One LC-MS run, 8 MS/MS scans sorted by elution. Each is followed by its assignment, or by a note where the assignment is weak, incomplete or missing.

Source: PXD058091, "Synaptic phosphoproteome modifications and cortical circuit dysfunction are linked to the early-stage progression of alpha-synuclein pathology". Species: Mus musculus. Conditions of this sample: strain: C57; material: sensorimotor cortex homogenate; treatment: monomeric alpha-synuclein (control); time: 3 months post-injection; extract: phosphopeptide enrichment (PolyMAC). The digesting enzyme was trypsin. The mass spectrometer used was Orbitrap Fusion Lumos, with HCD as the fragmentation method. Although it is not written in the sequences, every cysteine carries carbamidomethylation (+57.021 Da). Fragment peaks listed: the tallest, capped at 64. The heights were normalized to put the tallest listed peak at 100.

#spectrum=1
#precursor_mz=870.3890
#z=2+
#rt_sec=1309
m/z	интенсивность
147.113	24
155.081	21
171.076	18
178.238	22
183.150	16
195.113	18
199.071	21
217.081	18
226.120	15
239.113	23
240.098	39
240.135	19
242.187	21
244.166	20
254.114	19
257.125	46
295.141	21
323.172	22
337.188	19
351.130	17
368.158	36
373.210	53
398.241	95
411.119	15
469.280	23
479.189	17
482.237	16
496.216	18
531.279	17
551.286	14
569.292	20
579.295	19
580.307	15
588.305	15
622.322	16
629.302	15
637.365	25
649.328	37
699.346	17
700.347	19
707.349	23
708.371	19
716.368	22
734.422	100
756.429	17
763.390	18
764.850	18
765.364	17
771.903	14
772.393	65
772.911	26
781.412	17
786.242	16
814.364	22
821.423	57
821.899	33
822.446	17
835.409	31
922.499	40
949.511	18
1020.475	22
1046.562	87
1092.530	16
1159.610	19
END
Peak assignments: y1 at 147.113, a2 at 183.150, y3 at 373.210, y5 at 531.279, b7-H3PO4 at 622.322, y12-H3PO4++ at 629.302, y7 at 756.429, y15-H3PO4++ at 764.850, y9-H3PO4 at 922.499, y9 at 1020.475
Plausible peptides: {"LPSSPAS[Phospho]PS[Phospho]PKGTPEK": "medium, 80%", "LPS[Phospho]SPASPS[Phospho]PKGTPEK": "very low, 5%"}
The doubt is over which residue is modified.
Taxon: Mus musculus

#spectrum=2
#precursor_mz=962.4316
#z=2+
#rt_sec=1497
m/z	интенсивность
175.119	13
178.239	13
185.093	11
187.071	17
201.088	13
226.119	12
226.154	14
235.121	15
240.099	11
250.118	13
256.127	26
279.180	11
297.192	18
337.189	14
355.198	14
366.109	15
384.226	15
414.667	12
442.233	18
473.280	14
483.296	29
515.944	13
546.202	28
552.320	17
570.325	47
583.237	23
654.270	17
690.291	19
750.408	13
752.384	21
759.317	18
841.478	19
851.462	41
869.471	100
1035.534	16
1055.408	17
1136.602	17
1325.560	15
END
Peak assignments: internal SP at 185.093, internal EG at 187.071, internal EA at 201.088, b2 at 226.154, b3-H2O at 279.180, b3 at 297.192, internal PASV at 355.198, b4 at 384.226, internal PASVS at 442.233, b5 at 483.296, b6-H2O at 552.320, b6 at 570.325, y7 at 690.291, b8-H2O at 750.408, y8-H3PO4 at 759.317, a9 at 841.478, b9-H2O at 851.462, b9 at 869.471, y10 at 1055.408, b12-H3PO4 at 1136.602
Plausible peptides: {"KPASVSPTTPTS[Phospho]PTEGEAS": "medium, 70%", "KPASVSPTTPT[Phospho]SPTEGEAS": "very low, 10%", "KPASVSPTTPTSPTEGEAS[Phospho]": "very low, 5%"}
The doubt is over which residue is modified.
Taxon: Mus musculus

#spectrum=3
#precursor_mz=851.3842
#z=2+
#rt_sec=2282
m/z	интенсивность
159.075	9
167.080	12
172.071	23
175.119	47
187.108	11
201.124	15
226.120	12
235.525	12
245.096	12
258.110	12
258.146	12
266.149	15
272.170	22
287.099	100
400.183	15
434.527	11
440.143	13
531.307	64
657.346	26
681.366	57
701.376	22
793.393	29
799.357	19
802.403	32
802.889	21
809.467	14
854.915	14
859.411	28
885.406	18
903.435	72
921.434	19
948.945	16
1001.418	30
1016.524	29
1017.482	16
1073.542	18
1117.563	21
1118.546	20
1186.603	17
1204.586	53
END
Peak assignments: b2 at 172.071, y1 at 175.119, internal LS at 201.124, b3 at 287.099, b4 at 400.183, y4 at 531.307, y6-H3PO4 at 701.376, y6 at 799.357, y8-H3PO4 at 903.435, y8 at 1001.418, y9-H3PO4 at 1016.524, y10-H3PO4 at 1117.563
Plausible peptides: {"GNDLSTISDTS[Phospho]PMKR": "fairly high, 90%", "GNDLSTISDT[Phospho]SPMKR": "very low, 5%"}
The doubt is over which residue is modified.
Modifications: phosphorylation on S11; Matched intensity: 45%; Backbone bonds with an ion: 7 of 14; Taxon: Mus musculus

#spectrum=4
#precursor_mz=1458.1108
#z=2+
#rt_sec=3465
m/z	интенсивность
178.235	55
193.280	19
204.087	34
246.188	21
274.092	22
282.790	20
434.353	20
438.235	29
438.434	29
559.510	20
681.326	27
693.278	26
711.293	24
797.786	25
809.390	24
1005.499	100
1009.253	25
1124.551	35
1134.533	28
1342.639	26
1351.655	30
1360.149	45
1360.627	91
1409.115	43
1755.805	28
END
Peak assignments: y4 at 438.235, y6 at 681.326, b8-H3PO4 at 711.293, y7 at 809.390, y9 at 1005.499, y21-H3PO4++ at 1124.551, y10 at 1134.533, precursor-H3PO4++ at 1409.115, y15 at 1755.805
Plausible peptides: {"TEGDS[Phospho]PAAALS[Phospho]PQMHQEPVQQDFSGK": "low, 50%", "T[Phospho]EGDSPAAALS[Phospho]PQMHQEPVQQDFSGK": "low, 40%"}
The doubt is over which residue is modified.
Taxon: Mus musculus

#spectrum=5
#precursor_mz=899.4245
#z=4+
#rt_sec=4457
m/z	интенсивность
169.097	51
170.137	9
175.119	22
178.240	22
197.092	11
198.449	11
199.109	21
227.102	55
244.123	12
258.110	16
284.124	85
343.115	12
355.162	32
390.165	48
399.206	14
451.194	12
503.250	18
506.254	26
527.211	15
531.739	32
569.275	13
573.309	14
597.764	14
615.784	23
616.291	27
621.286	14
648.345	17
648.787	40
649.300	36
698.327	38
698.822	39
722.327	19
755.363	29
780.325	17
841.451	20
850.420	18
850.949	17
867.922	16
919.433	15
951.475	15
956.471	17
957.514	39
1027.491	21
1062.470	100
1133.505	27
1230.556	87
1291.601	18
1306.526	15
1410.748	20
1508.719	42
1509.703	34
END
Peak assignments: internal ADA at 258.110, internal PAD at 284.124, internal PADA at 355.162, internal PEY at 390.165, internal LPEY at 503.250, y5 at 506.254, y10++ at 531.739, y12++ at 615.784, y12++ iso1 at 616.291, y6 at 621.286, b12++ at 648.787, b13++ at 698.327, y7 at 722.327, b16++ at 867.922, y10 at 1062.470, y11 at 1133.505, y12 at 1230.556, b14-H3PO4 at 1410.748, b14 at 1508.719
Plausible peptides: {"SLHTAS[Phospho]PSHGIQVLPEYLPADAPAPDQTDSSGQK": "low, 50%", "S[Phospho]LHTASPSHGIQVLPEYLPADAPAPDQTDSSGQK": "very low, 25%", "SLHT[Phospho]ASPSHGIQVLPEYLPADAPAPDQTDSSGQK": "very low, 10%"}
The doubt is over which residue is modified.
Taxon: Mus musculus

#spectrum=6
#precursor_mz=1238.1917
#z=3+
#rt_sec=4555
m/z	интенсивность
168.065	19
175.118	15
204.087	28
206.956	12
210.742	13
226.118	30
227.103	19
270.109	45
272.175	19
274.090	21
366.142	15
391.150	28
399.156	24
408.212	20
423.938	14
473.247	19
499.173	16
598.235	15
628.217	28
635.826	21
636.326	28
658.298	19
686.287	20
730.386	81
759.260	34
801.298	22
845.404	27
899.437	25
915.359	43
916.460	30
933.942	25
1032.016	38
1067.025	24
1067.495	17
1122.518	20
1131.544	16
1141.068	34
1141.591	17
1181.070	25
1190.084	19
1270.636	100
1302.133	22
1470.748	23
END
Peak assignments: y1 at 175.118, internal PE at 227.103, internal GDP at 270.109, y2 at 272.175, b5-H2O at 366.142, y4 at 473.247, b6 at 499.173, b7 at 628.217, y12++ at 635.826, y12++ iso1 at 636.326, y7 at 730.386, b8 at 759.260, y8 at 845.404, y17++ at 899.437, b10 at 915.359, y9 at 916.460, y18-H3PO4++ at 933.942, y20-H3PO4++ at 1032.016, y12 at 1270.636, y14 at 1470.748
Plausible peptides: {"GGDPGDEMGVLEVES[Phospho]PVS[Phospho]PDDSLPEKADGTVNSPR": "fairly high, 90%"}
Modifications: phosphorylation on S15 and phosphorylation on S18; Matched intensity: 58%; Backbone bonds with an ion: 13 of 34; Taxon: Mus musculus

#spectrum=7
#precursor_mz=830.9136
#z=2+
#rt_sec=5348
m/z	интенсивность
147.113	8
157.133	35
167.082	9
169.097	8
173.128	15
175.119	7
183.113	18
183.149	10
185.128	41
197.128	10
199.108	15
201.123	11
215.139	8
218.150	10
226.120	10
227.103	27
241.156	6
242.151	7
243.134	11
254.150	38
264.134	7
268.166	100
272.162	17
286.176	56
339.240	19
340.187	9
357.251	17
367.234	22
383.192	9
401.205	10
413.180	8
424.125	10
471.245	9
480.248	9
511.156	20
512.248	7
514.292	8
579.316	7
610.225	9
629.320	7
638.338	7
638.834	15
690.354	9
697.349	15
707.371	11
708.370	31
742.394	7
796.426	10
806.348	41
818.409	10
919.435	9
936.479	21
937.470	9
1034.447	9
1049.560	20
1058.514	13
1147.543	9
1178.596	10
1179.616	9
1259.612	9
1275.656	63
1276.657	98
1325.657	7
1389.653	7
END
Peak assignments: a2 at 173.128, b2-H2O at 183.113, b2 at 201.123, b3-H2O at 254.150, b3 at 272.162, b4-H2O at 367.234, internal SAIE at 401.205, y4-H3PO4 at 413.180, y3 at 424.125, internal IEID at 471.245, y4 at 511.156, y5-H3PO4 at 512.248, b5 at 514.292, y5 at 610.225, y7-H3PO4 at 708.370, b7 at 742.394, y7 at 806.348, y8 at 919.435, y9-H3PO4 at 936.479, y9 at 1034.447, y10-H3PO4 at 1049.560, y10 at 1147.543, y11-H3PO4 at 1178.596, y12 at 1389.653
Plausible peptides: {"LSAIEIDIPVVSHST[Phospho]": "low, 60%", "LSAIEIDIPVVSHS[Phospho]T": "very low, 35%"}
The doubt is over which residue is modified.
Taxon: Mus musculus
Likely also present: ALTVPELTQQVFDAK, charge 2, m/z 830.45; its peaks: y1 at 147.113, b2 at 185.128, y2 at 218.150, b3 at 286.176, y4 at 480.248, y5 at 579.316, y6 at 707.371, y11 at 1275.656

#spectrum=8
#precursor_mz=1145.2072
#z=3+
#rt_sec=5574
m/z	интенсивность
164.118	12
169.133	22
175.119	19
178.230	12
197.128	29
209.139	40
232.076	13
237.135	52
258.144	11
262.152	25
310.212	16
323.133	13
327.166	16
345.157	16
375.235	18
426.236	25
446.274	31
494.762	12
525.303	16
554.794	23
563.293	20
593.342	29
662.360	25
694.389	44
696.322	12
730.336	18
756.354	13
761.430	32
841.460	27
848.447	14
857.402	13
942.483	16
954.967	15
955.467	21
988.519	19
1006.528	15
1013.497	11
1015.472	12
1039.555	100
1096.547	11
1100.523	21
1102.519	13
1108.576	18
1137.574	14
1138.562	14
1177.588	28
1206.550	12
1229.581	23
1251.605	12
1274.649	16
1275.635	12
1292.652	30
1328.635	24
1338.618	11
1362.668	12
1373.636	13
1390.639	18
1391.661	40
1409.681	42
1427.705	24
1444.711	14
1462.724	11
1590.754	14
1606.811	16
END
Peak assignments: internal VP-CO at 169.133, y1 at 175.119, internal VP at 197.128, a2 at 209.139, b2 at 237.135, internal SAV at 258.144, y2 at 262.152, internal PVL at 310.212, internal PASA at 327.166, y3 at 375.235, internal PASAV at 426.236, y4 at 446.274, b11-H2O++ at 494.762, internal PASAVV at 525.303, y10-H3PO4++ at 554.794, b6 at 563.293, y5 at 593.342, b7 at 662.360, y6 at 694.389, y13-H3PO4++ at 730.336, b8 at 761.430, y7 at 841.460, b11-H2O at 988.519, b11 at 1006.528, y9 at 1039.555, y10-H3PO4 at 1108.576, b12 at 1137.574, y10 at 1206.550, b13 at 1251.605, y12-H3PO4 at 1292.652, y12 at 1390.639, b15-H2O at 1391.661, b15 at 1409.681
Plausible peptides: {"HVPASAVVSSAMNSAPVLGTS[Phospho]PSS[Phospho]PTFTFALSR": "fairly high, 95%"}
Modifications: phosphorylation on S21 and phosphorylation on S24; Matched intensity: 65%; Backbone bonds with an ion: 18 of 32; Taxon: Mus musculus
Likely also present: WGEAGAEYVVESTGVFTTMEK, charge 2, m/z 1146.03; its peaks: y6 at 756.354, y9 at 1013.497, y10 at 1100.523, y12 at 1328.635, y13 at 1427.705